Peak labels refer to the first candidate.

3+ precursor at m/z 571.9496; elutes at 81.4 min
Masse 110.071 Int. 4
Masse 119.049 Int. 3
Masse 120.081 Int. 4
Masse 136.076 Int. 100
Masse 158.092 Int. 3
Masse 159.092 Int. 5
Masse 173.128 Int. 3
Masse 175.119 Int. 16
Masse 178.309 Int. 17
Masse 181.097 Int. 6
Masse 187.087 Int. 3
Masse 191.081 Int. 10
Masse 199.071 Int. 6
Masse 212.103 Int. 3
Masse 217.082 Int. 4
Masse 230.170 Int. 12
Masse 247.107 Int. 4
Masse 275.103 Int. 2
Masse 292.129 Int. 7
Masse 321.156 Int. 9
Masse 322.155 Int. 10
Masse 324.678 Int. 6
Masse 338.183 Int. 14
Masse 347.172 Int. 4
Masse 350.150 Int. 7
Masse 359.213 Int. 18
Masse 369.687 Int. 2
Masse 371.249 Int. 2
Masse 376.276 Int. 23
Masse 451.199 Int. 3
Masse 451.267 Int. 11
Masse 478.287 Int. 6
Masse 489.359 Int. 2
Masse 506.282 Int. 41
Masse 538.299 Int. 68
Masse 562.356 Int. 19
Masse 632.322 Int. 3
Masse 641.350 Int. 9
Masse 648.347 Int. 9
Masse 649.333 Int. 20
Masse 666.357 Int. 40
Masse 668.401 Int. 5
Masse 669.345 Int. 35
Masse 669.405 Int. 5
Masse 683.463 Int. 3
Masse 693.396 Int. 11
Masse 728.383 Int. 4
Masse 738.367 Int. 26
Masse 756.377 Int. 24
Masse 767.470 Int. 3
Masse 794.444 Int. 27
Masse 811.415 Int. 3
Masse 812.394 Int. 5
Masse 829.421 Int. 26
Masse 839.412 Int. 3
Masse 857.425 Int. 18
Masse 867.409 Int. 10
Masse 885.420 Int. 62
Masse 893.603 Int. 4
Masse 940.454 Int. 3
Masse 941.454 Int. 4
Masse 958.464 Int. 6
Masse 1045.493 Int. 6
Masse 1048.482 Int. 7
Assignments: y1 175.119 | y2 338.183 | y3 451.267 | y4 538.299 | y5 666.357 | y6 829.421 | y7 958.464 | y8 1045.493 | b1 359.213 | b2 506.282 | b3 669.345 | b4 756.377 | b5 885.420 | b6 1048.482 | y1-17 158.092 | y2-17 321.156 | y5-18 648.347 | y5-17 649.333 | y5-18^2 324.678 | y6-18 811.415 | y6-17 812.394 | y7-18 940.454 | b4-18 738.367 | b5-18 867.409 | a2 478.287 | a3 641.350 | a4 728.383 | p^2 857.425 | internal-SE-18 199.071 | internal-SE 217.082 | internal-YQ 292.129 | imm(F) 120.081 | imm(Y) 136.076 | intact tag 230.170 | y7-18 iso1 941.454
Leading candidate: [TMT6plex]-EFYSEYQSLYR [99%]
Modifications: a TMT 6/10/11-plex tag on the N-terminus; Chemical formula: C77[13C]4H113N16[15N]O24; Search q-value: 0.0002; Observed mass: 1712.827 Da

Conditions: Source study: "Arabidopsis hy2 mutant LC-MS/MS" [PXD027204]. Sample: Arabidopsis thaliana. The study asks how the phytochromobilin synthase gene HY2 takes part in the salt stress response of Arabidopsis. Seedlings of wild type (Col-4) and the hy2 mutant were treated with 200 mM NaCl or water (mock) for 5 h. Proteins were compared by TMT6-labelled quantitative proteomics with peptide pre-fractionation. Experimental condition: strain: Col-4; material: seedlings; genotype: wild type; medium: half-strength Murashige and Skoog, 1% sucrose, agar; fraction: 5. The protein sample was treated with trypsin for digestion. Mass spectrometer Orbitrap Fusion Lumos, fragmentation HCD.